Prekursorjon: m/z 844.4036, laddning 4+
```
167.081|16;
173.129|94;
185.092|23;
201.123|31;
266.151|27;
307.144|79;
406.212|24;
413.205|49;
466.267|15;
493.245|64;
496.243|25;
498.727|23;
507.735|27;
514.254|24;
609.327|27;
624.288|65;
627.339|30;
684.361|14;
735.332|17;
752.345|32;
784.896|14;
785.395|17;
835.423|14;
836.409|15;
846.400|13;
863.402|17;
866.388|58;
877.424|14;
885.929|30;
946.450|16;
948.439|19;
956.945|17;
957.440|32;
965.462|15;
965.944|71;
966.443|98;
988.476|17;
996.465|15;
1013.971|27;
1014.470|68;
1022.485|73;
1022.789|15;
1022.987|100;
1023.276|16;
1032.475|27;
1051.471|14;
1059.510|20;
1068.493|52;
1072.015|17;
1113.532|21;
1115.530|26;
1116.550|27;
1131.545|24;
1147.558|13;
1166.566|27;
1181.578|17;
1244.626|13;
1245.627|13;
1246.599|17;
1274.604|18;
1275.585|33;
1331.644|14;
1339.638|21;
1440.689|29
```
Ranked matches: {"SLPSVETLGC[+57.0215]TSVIC[+57.0215]SDKTGTLTTNQMSVC[+57.0215]K": 0.99}
Modified residues: carbamidomethylation on C10, carbamidomethylation on C15 and carbamidomethylation on C30; Elemental formula: C137H236N38O52S4; Theoretical neutral mass: 3373.5874 Da; Precursor mass error: -0.6 ppm; Intensity explained: 66%; Bond coverage: 17 of 30; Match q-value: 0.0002; From protein: Sarcoplasmic/endoplasmic reticulum calcium ATPase 1 (Atp2a1, Q8R429); Taxon: Mus musculus; Residues the ladder does not order: S1-L2, P3-T11, S16-D17, G20-T21, C30-K31
Interpreted peaks: 307.144 y2, 406.212 y3, 493.245 y4, 624.288 y5, 752.345 y6, 866.388 y7, 1068.493 y9, 1181.578 y10, 1339.638 y12, 1440.689 y13, 784.896 y14²⁺, 885.929 y16²⁺, 965.944 y17²⁺, 1022.485 y18²⁺, 1072.015 y19²⁺, 1115.530 y20²⁺, 201.123 b2, 1331.644 b13, 1051.471 y9-NH3, 956.945 y17-H2O²⁺, 957.440 y17-NH3²⁺, 1013.971 y18-NH3²⁺, 466.267 b5-H2O, 1246.599 b24-NH3²⁺, 173.129 a2, 167.081 PS-H2O internal, 185.092 PS internal, 413.205 PSVE internal, 514.254 PSVET internal, 627.339 PSVETL internal, 785.395 y14²⁺+i, 966.443 y17²⁺+i, 1022.987 y18²⁺+i

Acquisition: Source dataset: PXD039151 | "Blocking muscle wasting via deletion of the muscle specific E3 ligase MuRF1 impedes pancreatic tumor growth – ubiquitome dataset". The sample analysed here came from Mus musculus. Sample details: material: tibialis anterior muscle (pooled); extract: diGly (K-ε-GG) ubiquitin remnant peptide enrichment. Proteins were cut into peptides with trypsin. Fragmentation by HCD; spectra measured on Orbitrap Fusion Lumos.